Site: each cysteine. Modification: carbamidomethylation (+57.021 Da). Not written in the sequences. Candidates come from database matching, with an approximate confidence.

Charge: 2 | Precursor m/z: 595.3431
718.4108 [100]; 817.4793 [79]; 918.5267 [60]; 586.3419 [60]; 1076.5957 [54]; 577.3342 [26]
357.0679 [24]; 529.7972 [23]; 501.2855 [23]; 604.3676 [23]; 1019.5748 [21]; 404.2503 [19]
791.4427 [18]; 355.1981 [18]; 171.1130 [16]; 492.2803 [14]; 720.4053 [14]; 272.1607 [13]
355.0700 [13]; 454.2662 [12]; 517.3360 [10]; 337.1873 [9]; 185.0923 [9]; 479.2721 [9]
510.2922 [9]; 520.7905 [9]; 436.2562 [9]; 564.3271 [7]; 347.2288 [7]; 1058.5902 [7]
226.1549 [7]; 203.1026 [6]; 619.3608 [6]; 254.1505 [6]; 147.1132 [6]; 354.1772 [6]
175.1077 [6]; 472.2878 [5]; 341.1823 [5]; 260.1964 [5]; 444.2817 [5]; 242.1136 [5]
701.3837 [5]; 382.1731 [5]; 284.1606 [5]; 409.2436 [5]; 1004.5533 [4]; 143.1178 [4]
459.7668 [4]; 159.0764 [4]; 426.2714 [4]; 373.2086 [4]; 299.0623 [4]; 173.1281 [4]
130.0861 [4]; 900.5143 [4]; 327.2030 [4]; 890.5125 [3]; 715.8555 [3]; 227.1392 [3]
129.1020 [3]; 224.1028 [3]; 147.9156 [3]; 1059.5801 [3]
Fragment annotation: 129.10 y1-H2O; 130.09 y1-NH3; 143.12 a2; 147.11 y1; 159.08 int GT; 171.11 b2; 175.11 int TT-CO; 185.09 int TT-H2O; 203.10 int TT; 254.15 b3-H2O; 260.20 y2; 272.16 b3; 347.23 y3; 355.20 b4-H2O; 373.21 b4; 404.25 y4; 409.24 y8 2+; 454.27 b5-H2O; 459.77 y9 2+; 501.29 y10-H2O 2+; 510.29 y10 2+; 517.34 y5; 529.80 y11-H2O 2+; 586.34 precursor-H2O 2+; 604.37 y6; 701.38 y7-NH3; 718.41 y7; 817.48 y8; 900.51 y9-H2O; 918.53 y9; 1019.57 y10; 1058.59 y11-H2O; 1076.60 y11
Shortlist:
* LGTTVNSLGSLK (high)
Monoisotopic mass: 1188.6714 Da | Precursor error: +0.2 ppm | Explained intensity: 72% | Bond coverage: 11 of 11 | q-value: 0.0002 | From protein: Hydrogenase subunit (cbdbA849, A0A916KMI7) | Protein positions: 285-296 | Species: Dehalococcoides mccartyi | Order not shown by the fragments: none
Apparently also in the isolation window: QGNVATFSPIR, charge 2, m/z 595.32; its peaks: 472.29 y4; 619.36 y5; 720.41 y6; 791.44 y7; 890.51 y8; 1004.55 y9

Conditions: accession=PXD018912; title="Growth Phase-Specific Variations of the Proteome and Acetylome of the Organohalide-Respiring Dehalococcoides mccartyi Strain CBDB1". This one is from Dehalococcoides mccartyi CBDB1. Sample conditions: strain: CBDB1; material: cells; medium: carbonate-buffered synthetic medium with acetate, hydrogen and 1,2,3-trichlorobenzene. Digest: trypsin.